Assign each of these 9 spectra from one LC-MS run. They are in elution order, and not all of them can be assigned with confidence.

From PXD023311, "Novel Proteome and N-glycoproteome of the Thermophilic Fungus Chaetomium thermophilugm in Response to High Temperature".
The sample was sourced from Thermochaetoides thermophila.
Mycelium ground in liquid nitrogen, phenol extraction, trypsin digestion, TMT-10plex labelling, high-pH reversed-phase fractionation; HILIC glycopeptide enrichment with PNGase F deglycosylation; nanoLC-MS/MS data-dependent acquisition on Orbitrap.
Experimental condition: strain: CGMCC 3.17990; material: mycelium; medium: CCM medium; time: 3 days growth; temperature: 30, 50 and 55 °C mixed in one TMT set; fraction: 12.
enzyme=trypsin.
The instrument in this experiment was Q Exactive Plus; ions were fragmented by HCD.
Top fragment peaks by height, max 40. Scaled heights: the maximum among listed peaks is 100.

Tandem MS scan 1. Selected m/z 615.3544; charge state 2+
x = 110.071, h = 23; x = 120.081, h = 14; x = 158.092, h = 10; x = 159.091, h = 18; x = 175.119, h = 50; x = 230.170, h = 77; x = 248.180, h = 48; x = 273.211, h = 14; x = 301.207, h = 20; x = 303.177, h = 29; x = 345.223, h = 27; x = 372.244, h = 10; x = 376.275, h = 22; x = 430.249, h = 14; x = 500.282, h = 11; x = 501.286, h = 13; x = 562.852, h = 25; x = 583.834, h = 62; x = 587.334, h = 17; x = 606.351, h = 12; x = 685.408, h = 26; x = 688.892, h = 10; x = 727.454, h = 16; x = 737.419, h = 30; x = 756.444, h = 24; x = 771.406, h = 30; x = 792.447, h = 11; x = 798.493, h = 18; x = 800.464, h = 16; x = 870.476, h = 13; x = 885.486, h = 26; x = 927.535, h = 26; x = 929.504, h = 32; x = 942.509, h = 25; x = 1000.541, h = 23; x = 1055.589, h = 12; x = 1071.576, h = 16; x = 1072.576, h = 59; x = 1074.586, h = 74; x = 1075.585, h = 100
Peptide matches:
1. (tmt)-AEALAAEGLR (0.98)
Labelled peaks: 230.170 is intact tag, 175.119 is y1, 929.504 is y9, 345.223 is y3, 685.408 is b5, 885.486 is b7, 942.509 is b8, 756.444 is b6, 301.207 is b1, 800.464 is y8, 273.211 is a1, 430.249 is b2, 501.286 is b3, 1055.589 is b9, 606.351 is precursor-18^2, 158.092 is y1-17

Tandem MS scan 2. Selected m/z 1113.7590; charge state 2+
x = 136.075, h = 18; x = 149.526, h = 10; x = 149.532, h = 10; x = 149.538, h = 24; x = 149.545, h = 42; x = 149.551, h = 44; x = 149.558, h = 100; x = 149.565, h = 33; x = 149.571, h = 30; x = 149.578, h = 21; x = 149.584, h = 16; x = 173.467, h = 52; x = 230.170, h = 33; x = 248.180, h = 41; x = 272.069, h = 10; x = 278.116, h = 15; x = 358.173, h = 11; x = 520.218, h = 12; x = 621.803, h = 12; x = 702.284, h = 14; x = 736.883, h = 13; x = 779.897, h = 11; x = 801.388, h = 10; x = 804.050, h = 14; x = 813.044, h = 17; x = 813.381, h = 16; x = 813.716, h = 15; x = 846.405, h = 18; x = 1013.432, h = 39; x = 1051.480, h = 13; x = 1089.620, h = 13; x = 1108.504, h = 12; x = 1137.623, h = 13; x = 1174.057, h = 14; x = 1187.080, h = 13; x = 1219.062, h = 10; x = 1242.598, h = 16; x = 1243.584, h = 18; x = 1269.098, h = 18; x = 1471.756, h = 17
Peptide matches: unassigned

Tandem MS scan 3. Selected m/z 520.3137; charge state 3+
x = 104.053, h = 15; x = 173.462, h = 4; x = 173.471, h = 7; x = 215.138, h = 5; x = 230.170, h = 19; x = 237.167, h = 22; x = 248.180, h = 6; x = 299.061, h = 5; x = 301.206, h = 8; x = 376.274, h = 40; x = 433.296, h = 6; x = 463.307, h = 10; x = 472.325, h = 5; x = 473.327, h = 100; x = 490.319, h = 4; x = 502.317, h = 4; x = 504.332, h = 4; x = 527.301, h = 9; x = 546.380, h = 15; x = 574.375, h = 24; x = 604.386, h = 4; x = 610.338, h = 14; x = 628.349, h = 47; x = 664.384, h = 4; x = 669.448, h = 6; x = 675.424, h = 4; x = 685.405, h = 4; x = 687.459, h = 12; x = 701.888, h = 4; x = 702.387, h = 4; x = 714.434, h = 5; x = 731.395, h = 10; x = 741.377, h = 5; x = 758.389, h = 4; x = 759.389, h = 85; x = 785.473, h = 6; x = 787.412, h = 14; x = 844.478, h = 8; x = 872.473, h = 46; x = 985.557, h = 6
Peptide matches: none found

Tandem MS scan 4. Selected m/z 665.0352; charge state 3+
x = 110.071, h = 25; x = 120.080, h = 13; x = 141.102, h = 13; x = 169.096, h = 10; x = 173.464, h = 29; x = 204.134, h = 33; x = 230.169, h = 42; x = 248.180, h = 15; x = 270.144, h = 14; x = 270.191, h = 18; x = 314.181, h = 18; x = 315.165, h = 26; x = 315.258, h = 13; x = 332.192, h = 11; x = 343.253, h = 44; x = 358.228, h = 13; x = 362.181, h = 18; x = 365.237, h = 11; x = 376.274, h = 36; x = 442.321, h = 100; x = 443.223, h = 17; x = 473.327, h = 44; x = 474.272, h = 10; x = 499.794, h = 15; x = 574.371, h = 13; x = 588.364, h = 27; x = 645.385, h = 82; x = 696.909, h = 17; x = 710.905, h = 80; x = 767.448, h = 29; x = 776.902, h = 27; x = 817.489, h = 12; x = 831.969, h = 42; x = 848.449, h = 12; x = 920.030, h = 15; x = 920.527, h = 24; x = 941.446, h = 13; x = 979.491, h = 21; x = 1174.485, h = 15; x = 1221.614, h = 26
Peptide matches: not identified

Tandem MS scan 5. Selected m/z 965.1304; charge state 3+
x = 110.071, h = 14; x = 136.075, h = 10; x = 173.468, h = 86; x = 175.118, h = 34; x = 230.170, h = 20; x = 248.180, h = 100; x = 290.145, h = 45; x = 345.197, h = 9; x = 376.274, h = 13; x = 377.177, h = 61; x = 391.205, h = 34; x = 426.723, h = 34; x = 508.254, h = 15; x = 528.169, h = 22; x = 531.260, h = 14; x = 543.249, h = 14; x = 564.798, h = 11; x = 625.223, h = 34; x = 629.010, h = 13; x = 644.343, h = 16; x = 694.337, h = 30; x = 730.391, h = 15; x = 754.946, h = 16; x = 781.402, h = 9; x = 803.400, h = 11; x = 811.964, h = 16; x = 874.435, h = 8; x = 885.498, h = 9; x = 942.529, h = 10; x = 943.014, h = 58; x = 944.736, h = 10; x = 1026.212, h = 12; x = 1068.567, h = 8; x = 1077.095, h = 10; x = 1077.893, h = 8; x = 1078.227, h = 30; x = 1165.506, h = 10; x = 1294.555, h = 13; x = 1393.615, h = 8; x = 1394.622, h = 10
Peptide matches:
1. (tmt)-ADDIHAYLSGDIVEC(cam)MANSDNVVR (0.90)
Labelled peaks: 426.723 is b6^2, 391.205 is b5^2, 175.118 is y1, 694.337 is b11^2, 230.170 is intact tag, 644.343 is b4, 508.254 is b7^2, 531.260 is b3, 110.071 is H immonium, 1294.555 is y11, 564.798 is b8^2, 803.400 is y7, 1165.506 is y10, 1394.622 is y12 isotope, 136.075 is Y immonium, 781.402 is b5, 1393.615 is y12, 874.435 is y8

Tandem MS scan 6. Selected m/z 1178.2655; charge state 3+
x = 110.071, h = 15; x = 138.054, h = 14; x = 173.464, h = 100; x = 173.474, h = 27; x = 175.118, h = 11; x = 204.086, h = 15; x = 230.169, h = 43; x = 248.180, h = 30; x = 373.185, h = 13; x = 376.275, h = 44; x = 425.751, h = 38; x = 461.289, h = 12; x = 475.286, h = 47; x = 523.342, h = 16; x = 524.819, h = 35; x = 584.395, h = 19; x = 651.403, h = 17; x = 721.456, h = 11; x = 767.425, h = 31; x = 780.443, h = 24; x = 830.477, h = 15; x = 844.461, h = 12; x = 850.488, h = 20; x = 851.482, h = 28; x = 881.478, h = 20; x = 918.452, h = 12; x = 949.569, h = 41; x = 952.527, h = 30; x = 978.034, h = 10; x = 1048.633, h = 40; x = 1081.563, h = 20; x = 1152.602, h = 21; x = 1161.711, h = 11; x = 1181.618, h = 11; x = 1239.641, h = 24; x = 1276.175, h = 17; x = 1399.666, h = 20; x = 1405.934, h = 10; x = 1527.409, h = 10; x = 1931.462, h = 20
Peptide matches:
1. (tmt)-QLLHEVVIQEDLDPFQC(cam)SAETAEQFK(tmt) (0.99)
Labelled peaks: 475.286 is b6^2, 376.275 is y1, 230.169 is intact tag, 949.569 is b6, 1048.633 is b7, 425.751 is b5^2, 524.819 is b7^2, 767.425 is b11^2, 952.527 is y6, 851.482 is y5, 1239.641 is y9, 780.443 is y4, 1152.602 is y8, 881.478 is b13^2, 850.488 is b5, 1399.666 is y10, 1081.563 is y7, 584.395 is b3, 651.403 is y3, 523.342 is y2, 110.071 is H immonium, 373.185 is internal-PFQ, 1161.711 is b8, 721.456 is b4

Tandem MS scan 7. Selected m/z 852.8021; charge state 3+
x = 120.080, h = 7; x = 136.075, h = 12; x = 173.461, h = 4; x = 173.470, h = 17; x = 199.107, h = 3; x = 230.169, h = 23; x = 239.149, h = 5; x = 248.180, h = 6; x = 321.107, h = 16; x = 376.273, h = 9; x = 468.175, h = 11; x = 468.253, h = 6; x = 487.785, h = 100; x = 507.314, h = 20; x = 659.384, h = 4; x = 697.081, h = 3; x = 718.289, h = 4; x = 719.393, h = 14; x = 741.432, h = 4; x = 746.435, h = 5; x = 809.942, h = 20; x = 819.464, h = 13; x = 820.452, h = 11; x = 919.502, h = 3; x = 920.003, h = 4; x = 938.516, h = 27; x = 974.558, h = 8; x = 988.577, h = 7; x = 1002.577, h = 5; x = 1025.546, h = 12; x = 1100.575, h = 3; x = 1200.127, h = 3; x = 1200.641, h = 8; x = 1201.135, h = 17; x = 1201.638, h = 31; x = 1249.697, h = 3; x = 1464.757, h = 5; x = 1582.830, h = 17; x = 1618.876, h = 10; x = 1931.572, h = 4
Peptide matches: no confident match

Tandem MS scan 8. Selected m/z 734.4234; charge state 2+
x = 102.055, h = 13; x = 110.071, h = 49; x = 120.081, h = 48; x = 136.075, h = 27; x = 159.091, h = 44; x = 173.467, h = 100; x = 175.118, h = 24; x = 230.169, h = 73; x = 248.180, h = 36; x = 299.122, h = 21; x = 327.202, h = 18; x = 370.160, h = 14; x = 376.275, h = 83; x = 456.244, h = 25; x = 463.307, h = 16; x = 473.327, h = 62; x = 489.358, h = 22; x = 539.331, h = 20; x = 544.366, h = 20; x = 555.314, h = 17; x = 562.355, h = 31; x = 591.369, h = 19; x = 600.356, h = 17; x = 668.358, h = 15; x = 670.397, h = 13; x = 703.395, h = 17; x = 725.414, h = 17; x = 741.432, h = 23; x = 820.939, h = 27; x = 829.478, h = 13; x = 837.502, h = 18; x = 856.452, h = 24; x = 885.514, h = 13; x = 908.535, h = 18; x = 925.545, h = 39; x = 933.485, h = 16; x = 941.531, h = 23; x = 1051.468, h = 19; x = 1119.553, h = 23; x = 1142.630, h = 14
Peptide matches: no peptide assigned

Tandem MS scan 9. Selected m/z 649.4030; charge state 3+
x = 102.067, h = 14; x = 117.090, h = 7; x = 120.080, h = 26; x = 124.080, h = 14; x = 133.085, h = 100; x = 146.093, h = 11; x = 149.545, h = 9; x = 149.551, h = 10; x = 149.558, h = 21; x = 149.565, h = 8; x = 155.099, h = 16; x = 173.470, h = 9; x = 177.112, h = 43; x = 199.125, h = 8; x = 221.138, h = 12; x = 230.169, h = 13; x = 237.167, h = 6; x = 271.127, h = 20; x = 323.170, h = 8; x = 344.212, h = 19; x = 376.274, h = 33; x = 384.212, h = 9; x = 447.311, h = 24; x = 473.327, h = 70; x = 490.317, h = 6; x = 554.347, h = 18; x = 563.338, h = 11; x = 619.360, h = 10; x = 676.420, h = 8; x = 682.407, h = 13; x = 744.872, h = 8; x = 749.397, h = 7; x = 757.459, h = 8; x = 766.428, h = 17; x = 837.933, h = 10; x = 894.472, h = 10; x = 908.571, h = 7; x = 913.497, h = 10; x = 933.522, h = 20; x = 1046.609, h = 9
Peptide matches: none found